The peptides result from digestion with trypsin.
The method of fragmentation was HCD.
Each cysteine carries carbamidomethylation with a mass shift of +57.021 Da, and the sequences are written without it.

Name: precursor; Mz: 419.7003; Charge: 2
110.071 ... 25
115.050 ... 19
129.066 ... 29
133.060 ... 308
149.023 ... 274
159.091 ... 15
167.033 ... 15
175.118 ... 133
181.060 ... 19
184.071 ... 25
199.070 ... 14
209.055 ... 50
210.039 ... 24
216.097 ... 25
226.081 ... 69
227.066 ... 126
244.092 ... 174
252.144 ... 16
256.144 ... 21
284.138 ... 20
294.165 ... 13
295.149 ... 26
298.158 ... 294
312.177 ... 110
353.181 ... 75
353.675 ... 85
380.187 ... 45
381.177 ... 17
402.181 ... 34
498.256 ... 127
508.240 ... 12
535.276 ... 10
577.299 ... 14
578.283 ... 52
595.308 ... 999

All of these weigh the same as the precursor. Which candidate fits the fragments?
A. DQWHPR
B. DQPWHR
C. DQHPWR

Candidate B, DQPWHR.

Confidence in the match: 0.95
Peak annotations: immonium H 110.071; immonium W 159.091; y(1) 175.118; a(2) 216.097; b(2)-18 226.081; b(2)-17 227.066; b(2) 244.092; PW-28 internal 256.144; PW internal 284.138; y(2)-18 294.165; y(2)-17 295.149; y(4)^2 298.158; y(2) 312.177; y(5)-17^2 353.675; y(3) 498.256; y(4)-18 577.299; y(4)-17 578.283; y(4) 595.308